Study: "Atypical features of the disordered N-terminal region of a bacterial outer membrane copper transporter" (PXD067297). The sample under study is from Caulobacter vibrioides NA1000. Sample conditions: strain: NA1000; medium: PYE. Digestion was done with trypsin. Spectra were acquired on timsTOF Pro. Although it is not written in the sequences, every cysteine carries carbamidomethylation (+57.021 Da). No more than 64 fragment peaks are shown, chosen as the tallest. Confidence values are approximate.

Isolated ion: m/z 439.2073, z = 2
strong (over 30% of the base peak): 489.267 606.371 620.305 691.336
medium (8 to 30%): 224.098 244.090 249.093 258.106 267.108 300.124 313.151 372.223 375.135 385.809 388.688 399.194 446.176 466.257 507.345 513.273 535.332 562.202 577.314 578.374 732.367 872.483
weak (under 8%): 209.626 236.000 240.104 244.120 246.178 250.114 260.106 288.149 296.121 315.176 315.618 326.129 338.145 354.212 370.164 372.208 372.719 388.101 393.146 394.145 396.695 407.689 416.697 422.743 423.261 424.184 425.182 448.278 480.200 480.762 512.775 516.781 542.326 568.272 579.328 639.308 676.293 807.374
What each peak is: {"246.178": "y2+ +VK", "489.267": "y5+ +GAD", "620.305": "y6+ +M", "691.336": "y7+ +A", "258.106": "b3+ +ADA", "446.176": "b5+ +MG", "244.090": "int GAD", "260.106": "int AMG"}
Possible sequences: {"ADAMGADVK": "high"}
Mods: none
Monoisotopic mass: 876.4011 Da
Error: -1.2 ppm
Source protein: TonB-dependent receptor (CCNA_01203, A0A0H3C6R8)
Organism: Caulobacter vibrioides
Neutral mass: 876.400 Da
Residues the ladder does not order: A1-D2, A6-D7, V8-K9